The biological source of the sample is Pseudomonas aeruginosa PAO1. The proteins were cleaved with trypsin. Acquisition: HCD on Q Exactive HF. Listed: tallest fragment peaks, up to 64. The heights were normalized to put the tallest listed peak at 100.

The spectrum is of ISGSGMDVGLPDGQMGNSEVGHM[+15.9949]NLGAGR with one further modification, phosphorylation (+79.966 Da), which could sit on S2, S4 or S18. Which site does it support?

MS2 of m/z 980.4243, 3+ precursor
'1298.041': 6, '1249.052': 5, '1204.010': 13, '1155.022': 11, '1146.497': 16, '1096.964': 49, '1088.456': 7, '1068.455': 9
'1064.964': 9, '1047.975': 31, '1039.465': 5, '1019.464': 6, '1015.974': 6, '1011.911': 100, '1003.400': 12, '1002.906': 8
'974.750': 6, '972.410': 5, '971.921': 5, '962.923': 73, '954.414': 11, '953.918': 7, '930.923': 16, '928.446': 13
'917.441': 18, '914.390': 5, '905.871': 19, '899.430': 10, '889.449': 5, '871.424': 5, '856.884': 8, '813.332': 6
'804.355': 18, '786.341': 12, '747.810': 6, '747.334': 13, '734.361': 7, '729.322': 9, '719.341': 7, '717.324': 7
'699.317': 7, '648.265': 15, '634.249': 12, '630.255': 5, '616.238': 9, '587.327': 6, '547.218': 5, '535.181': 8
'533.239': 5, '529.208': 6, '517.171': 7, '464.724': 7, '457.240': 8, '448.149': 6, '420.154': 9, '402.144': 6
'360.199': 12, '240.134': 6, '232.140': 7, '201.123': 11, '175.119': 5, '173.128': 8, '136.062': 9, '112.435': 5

The modification is located at S18, i.e. ISGSGMDVGLPDGQMGNS[+79.9663]EVGHM[+15.9949]NLGAGR. The site that agrees with y17²⁺ at 905.871, y19²⁺ at 1011.911 and y21²⁺ at 1096.964 is S18 and not S4. Checked against y17²⁺ at 905.871, y19²⁺ at 1011.911 and y21²⁺ at 1096.964: S18 fits, no fit for S2.

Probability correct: 99%
Marked peaks: 175.12 -> y1; 232.14 -> y2; 360.20 -> y4; 587.33 -> y6; 734.36 -> y7; 871.42 -> y8; 928.45 -> y9; 464.72 -> y9²⁺; 747.81 -> y14²⁺; 813.33 -> y15²⁺; 905.87 -> y17²⁺; 1011.91 -> y19²⁺; 1068.46 -> y20²⁺; 1096.96 -> y21²⁺; 1146.50 -> y22²⁺; 1204.01 -> y23²⁺; 1298.04 -> y25²⁺; 201.12 -> b2; 533.24 -> b6; 648.27 -> b7; 747.33 -> b8; 804.36 -> b9; 917.44 -> b10; 856.88 -> y17-H3PO4²⁺; 914.39 -> y18-H3PO4²⁺; 962.92 -> y19-H3PO4²⁺; 1002.91 -> y19-H2O²⁺; 1003.40 -> y19-NH3²⁺; 1019.46 -> y20-H3PO4²⁺; 1047.98 -> y21-H3PO4²⁺; 1064.96 -> y21-CH4SO²⁺; 1088.46 -> y21-NH3²⁺; 1155.02 -> y23-H3PO4²⁺; 1249.05 -> y25-H3PO4²⁺; 240.13 -> b3-H2O; 630.26 -> b7-H2O; 729.32 -> b8-H2O; 786.34 -> b9-H2O; 899.43 -> b10-H2O; 173.13 -> a2; 719.34 -> a8; 889.45 -> a10; 974.75 -> p-NH3³⁺; 529.21 -> PDGQM internal